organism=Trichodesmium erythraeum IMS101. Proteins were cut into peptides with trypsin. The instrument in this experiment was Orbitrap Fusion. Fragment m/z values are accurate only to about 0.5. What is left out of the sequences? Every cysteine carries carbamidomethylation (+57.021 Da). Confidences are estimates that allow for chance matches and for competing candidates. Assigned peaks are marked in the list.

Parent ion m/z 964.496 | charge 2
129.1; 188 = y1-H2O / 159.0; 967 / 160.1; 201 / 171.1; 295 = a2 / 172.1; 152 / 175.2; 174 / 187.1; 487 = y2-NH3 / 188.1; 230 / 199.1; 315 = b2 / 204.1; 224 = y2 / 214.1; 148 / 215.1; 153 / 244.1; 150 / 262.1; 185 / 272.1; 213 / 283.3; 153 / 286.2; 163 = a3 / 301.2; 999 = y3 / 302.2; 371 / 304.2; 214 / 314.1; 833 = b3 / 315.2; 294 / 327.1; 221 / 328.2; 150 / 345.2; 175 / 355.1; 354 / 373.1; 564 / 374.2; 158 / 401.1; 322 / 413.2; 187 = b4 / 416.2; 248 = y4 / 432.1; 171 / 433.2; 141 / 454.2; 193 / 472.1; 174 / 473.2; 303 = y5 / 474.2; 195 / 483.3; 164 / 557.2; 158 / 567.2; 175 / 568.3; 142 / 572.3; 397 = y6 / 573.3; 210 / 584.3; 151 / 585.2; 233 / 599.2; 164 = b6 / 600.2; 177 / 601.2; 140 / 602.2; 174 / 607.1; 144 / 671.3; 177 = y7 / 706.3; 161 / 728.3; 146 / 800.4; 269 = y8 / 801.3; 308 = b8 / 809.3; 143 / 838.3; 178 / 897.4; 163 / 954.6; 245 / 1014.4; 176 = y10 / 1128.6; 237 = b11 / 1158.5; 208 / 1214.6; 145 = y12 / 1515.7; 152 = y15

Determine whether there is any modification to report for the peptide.
No modification to report.

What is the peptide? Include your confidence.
{"VVDVGEDSLTIEVVGDPGK": "99%"}

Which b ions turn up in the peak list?
b2, b3, b4, b6, b8 and b11.

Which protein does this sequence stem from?
Acetolactate synthase small subunit (Tery_1850, Q114G8), residues 112 to 130.